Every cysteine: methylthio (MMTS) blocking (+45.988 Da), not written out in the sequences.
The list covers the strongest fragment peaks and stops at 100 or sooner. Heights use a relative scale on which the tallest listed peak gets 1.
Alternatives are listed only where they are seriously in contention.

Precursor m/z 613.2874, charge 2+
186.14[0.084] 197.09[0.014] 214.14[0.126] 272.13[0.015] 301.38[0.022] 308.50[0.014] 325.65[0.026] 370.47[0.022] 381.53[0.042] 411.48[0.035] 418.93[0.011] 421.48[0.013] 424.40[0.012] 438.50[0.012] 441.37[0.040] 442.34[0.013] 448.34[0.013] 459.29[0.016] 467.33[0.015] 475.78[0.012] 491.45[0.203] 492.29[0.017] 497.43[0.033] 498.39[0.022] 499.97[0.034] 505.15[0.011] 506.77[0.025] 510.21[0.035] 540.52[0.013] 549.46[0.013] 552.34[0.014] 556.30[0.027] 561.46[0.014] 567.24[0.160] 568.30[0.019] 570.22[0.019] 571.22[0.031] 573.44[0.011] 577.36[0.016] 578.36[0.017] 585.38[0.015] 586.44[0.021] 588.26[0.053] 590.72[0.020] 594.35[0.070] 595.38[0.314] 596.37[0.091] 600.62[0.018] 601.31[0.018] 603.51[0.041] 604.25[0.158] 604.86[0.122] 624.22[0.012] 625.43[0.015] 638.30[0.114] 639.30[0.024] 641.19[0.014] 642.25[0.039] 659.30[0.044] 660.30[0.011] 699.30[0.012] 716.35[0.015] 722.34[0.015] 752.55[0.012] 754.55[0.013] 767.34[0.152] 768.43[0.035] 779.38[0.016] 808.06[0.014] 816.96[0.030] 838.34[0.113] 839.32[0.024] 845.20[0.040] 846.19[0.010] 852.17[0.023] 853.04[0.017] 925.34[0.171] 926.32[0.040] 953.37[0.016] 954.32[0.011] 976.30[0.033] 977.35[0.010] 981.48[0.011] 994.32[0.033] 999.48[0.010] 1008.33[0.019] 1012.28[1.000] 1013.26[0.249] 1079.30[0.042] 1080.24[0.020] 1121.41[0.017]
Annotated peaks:
m/z 510.21: y4
m/z 567.24: y5 +G
m/z 638.30: y6 +A
m/z 767.34: y7 +E
m/z 838.34: y8 +A
m/z 925.34: y9 +S
m/z 1012.28: y10 +S
m/z 506.77: y10(2+)
m/z 556.30: y11(2+) +V
m/z 214.14: b2 +NV
m/z 588.26: b6
m/z 659.30: b7 +A
m/z 845.20: b9 +GE
m/z 1079.30: b11 +YA
m/z 994.32: y10-H2O
m/z 571.22: b6-NH3
m/z 642.25: b7-NH3
m/z 186.14: a2
m/z 604.25: parent-H2O(2+)
m/z 568.30: y5 13C
m/z 639.30: y6 13C
m/z 660.30: b7 13C
m/z 768.43: y7 13C
m/z 839.32: y8 13C
m/z 846.19: b9 13C
m/z 926.32: y9 13C
m/z 1013.26: y10 13C
m/z 1080.24: b11 13C
Peptide candidates:
1) NVSSAEAGEYAK (secure)
Modifications: none | Molecular formula: C51H80N14O21 | Theoretical neutral mass: 1224.5622 Da | Mass error: -1.6 ppm | Explained intensity: 61% | Backbone bonds with an ion: 10 of 11 | Taxon: Bemisia tabaci

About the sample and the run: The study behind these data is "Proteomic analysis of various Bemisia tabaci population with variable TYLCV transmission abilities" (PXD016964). This sample is of Bemisia tabaci origin. Adults ground in liquid nitrogen, TCA-acetone precipitation, urea solubilisation, DTT reduction, MMTS blocking, trypsin digestion, SPE desalting; nanoLC C18 on LTQ Orbitrap Velos, top-10 DDA, triplicate injections with blanks. Conditions of this sample: material: whole adult insects; medium: cotton seedlings. For digestion, trypsin was used. Mass spectrometer used: LTQ Orbitrap Velos. Low-resolution MS/MS; allow 0.5 m/z on fragment masses.